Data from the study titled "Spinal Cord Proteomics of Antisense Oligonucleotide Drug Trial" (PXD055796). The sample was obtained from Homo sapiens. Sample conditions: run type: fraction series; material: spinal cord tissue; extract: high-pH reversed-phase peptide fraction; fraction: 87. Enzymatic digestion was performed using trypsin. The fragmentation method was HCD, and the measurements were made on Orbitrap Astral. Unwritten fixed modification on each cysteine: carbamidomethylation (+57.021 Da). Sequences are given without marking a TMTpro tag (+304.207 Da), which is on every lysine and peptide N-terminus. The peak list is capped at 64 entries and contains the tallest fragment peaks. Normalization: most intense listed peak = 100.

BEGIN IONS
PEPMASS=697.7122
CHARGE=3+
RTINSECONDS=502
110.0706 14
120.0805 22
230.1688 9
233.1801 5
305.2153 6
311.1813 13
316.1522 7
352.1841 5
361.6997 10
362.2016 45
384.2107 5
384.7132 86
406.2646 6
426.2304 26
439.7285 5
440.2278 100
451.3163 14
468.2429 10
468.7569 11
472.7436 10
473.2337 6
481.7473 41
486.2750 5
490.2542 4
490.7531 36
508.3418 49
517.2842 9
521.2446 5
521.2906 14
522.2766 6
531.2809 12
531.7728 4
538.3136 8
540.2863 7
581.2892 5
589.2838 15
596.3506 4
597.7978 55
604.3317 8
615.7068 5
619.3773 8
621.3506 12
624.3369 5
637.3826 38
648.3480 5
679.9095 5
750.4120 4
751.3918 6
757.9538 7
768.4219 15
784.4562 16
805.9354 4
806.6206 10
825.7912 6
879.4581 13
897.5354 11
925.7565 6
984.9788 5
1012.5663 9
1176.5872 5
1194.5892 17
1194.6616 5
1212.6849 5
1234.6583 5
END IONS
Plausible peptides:
1. LATCETVDFWLK - tentative, 50%
2. anything else - tentative, 50%
Precursor neutral mass: 2090.115 Da
Peaks accounted for:
ion	m/z
immonium F	120.08
y1	451.32
b4	750.41
y9++	751.39
b5	879.46
y4	897.54
y5	1012.57
b8-H2O	1176.59
b8	1194.59
y7-H2O	1194.66
y7	1212.68